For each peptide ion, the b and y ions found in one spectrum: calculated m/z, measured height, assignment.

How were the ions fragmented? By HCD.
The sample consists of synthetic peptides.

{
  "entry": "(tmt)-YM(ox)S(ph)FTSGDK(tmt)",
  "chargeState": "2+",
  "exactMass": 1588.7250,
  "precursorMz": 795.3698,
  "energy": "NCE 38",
  "ms2": [[376.276, 100.0, "y1"], [393.234, 52.0, "b1"], [491.303, 9.0, "y2"], [540.269, 9.0, "b2"], [548.324, 19.0, "y3"], [635.356, 27.0, "y4"], [736.404, 22.0, "y5"], [883.472, 18.0, "y6"], [1050.471, 2.0, "y7"], [1214.464, 2.0, "b8"]]
}

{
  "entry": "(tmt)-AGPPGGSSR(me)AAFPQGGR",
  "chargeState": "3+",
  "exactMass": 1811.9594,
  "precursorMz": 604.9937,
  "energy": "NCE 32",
  "ms2": [[120.081, 18.0, "immonium F"], [175.119, 33.0, "y1"], [257.640, 15.0, "y5++"], [289.162, 8.0, "y3"], [301.207, 78.0, "b1"], [331.174, 6.0, "y6++"], [358.229, 82.0, "b2"], [417.220, 4.0, "y4"], [455.282, 11.0, "b3"], [487.270, 10.0, "y9++"], [505.783, 50.0, "b9++"], [514.273, 71.0, "y5"], [530.786, 17.0, "y10++"], [541.301, 11.0, "b10++"], [574.302, 7.0, "y11++"], [576.820, 22.0, "b11++"], [602.813, 6.0, "y12++"], [609.356, 20.0, "b5"], [631.323, 9.0, "y13++"], [650.354, 100.0, "b12++"], [661.342, 22.0, "y6"], [666.377, 22.0, "b6"], [679.850, 22.0, "y14++"], [728.376, 59.0, "y15++"], [732.379, 20.0, "y7"], [753.409, 12.0, "b7"], [756.887, 100.0, "y16++"], [762.910, 30.0, "b14++"], [791.420, 13.0, "b15++"], [803.416, 32.0, "y8"], [819.931, 33.0, "b16++"], [840.441, 14.0, "b8"]]
}

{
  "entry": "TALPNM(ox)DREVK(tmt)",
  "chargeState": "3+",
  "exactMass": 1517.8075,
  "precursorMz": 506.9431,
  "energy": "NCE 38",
  "ms2": [[173.092, 54.7, "b2"], [286.176, 3.8, "b3"], [376.276, 18.9, "y1"], [380.748, 18.9, "y4++"], [438.261, 5.7, "y5++"], [475.344, 5.7, "y2"], [511.779, 5.7, "y6++"], [568.800, 26.4, "y7++"], [604.387, 3.8, "y3"], [617.327, 100.0, "y8++"], [673.869, 15.1, "y9++"], [709.387, 1.9, "y10++"]]
}

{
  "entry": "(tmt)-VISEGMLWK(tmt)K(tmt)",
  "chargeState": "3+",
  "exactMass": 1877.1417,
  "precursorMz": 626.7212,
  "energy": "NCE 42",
  "ms2": [[329.239, 89.0, "b1"], [367.270, 5.0, "y2++"], [376.276, 100.0, "y1"], [442.323, 30.0, "b2"], [460.310, 19.0, "y3++"], [516.852, 12.0, "y4++"], [529.355, 18.0, "b3"], [610.883, 15.0, "y6++"], [658.397, 17.0, "b4"], [715.419, 31.0, "b5"], [718.920, 20.0, "y8++"], [733.534, 16.0, "y2"], [751.944, 5.0, "b9++"], [775.462, 23.0, "y9++"], [846.459, 27.0, "b6"], [919.613, 15.0, "y3"], [959.543, 19.0, "b7"], [1032.697, 5.0, "y4"], [1220.759, 6.0, "y6"], [1349.802, 4.0, "y7"], [1436.834, 4.0, "y8"]]
}

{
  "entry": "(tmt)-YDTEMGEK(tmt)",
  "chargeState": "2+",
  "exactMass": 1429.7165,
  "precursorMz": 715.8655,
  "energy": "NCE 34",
  "ms2": [[376.276, 58.0, "y1"], [393.234, 38.0, "b1"], [505.318, 11.0, "y2"], [508.260, 100.0, "b2"], [562.340, 38.0, "y3"], [609.308, 15.0, "b3"], [693.380, 50.0, "y4"], [738.351, 54.0, "b4"], [822.423, 13.0, "y5"], [869.391, 19.0, "b5"], [923.471, 50.0, "y6"], [926.413, 9.0, "b6"], [1038.497, 27.0, "y7"], [1055.455, 20.0, "b7"]]
}

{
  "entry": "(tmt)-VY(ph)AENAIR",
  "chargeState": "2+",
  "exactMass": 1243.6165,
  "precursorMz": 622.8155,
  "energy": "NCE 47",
  "ms2": [[175.119, 100.0, "y1"], [288.203, 11.0, "y2"], [329.239, 35.0, "b1"], [359.240, 13.0, "y3"], [473.283, 22.0, "y4"], [572.268, 34.0, "b2"], [602.326, 3.0, "y5"], [643.305, 29.0, "b3"], [673.363, 7.0, "y6"], [772.348, 28.0, "b4"], [886.391, 20.0, "b5"], [916.392, 2.0, "y7"], [957.428, 5.0, "b6"], [1070.512, 3.0, "b7"]]
}

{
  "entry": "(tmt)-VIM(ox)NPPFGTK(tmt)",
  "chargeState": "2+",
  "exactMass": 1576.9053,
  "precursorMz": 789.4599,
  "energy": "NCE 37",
  "ms2": [[329.239, 100.0, "b1"], [376.276, 31.0, "y1"], [389.737, 5.0, "y5++"], [438.263, 24.0, "y6++"], [442.323, 56.0, "b2"], [477.323, 11.0, "y2"], [534.345, 27.0, "y3"], [589.358, 14.0, "b3"], [681.413, 9.0, "y4"], [703.401, 15.0, "b4"], [778.466, 32.0, "y5"], [800.454, 2.0, "b5"], [875.519, 79.0, "y6"], [989.562, 8.0, "y7"], [1044.575, 1.0, "b7"], [1136.597, 1.0, "y8"]]
}

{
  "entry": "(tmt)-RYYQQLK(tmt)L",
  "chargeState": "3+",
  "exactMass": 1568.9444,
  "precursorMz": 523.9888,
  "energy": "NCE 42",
  "ms2": [[132.102, 11.0, "y1"], [193.639, 16.0, "b1++"], [275.171, 8.0, "b2++"], [356.703, 7.0, "b3++"], [386.271, 35.0, "b1"], [420.732, 24.0, "b4++"], [484.761, 42.0, "b5++"], [489.360, 100.0, "y2"], [541.303, 8.0, "b6++"], [602.444, 39.0, "y3"], [712.398, 21.0, "b3"], [730.502, 17.0, "y4"], [840.457, 19.0, "b4"], [968.515, 14.0, "b5"], [1081.599, 11.0, "b6"]]
}

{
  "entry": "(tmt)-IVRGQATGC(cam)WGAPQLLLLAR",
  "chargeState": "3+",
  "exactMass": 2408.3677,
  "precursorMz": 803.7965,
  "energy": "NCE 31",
  "ms2": [[175.119, 19.0, "y1"], [246.156, 4.0, "y2"], [299.716, 3.0, "b3++"], [343.254, 6.0, "b1"], [359.240, 5.0, "y3"], [392.256, 2.0, "b5++"], [413.779, 2.0, "y7++"], [427.774, 2.0, "b6++"], [462.305, 36.0, "y8++"], [472.324, 10.0, "y4"], [478.298, 4.0, "b7++"], [497.824, 3.0, "y9++"], [506.809, 6.0, "b8++"], [585.408, 8.0, "y5"], [586.824, 19.0, "b9++"], [619.374, 2.0, "y11++"], [679.864, 22.0, "b10++"], [698.492, 11.0, "y6"], [708.374, 44.0, "b11++"], [743.893, 100.0, "b12++"], [778.424, 3.0, "y14++"], [826.551, 8.0, "y7"], [856.449, 19.0, "b14++"], [912.991, 16.0, "b15++"], [923.604, 91.0, "y8"], [955.589, 3.0, "b7"], [969.533, 22.0, "b16++"], [994.641, 12.0, "y9"], [1012.610, 5.0, "b8"], [1026.075, 14.0, "b17++"], [1034.068, 8.0, "y19++"], [1051.662, 38.0, "y10"], [1082.617, 9.0, "b18++"], [1118.135, 9.0, "b19++"], [1172.641, 6.0, "b9"], [1237.742, 10.0, "y11"], [1358.720, 4.0, "b10"], [1415.742, 3.0, "b11"], [1486.779, 15.0, "b12"]]
}

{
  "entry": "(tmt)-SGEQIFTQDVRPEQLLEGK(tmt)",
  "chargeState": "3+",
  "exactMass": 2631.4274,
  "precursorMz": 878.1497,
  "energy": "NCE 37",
  "ms2": [[317.202, 7.5, "b1"], [374.224, 3.8, "b2"], [376.276, 6.2, "y1"], [433.297, 21.3, "y2"], [503.266, 15.0, "b3"], [562.340, 11.2, "y3"], [571.835, 2.5, "y8++"], [631.325, 22.5, "b4"], [649.885, 3.8, "y9++"], [675.424, 10.0, "y4"], [699.419, 100.0, "y10++"], [744.409, 18.8, "b5"], [745.894, 7.5, "b11++"], [756.933, 2.5, "y11++"], [788.508, 5.0, "y5"], [820.962, 1.2, "y12++"], [858.941, 3.8, "b13++"], [871.486, 2.5, "y13++"], [891.477, 10.0, "b6"], [916.567, 5.0, "y6"], [922.971, 1.2, "b14++"], [945.020, 6.2, "y14++"], [979.513, 1.2, "b15++"], [992.525, 3.8, "b7"], [1001.562, 2.5, "y15++"], [1036.055, 1.2, "b16++"], [1065.591, 3.8, "y16++"], [1100.576, 3.8, "b17++"], [1120.584, 2.5, "b8"], [1142.662, 12.5, "y8"], [1158.624, 2.5, "y18++"], [1235.611, 21.3, "b9"], [1334.679, 1.2, "b10"], [1397.831, 2.5, "y10"]]
}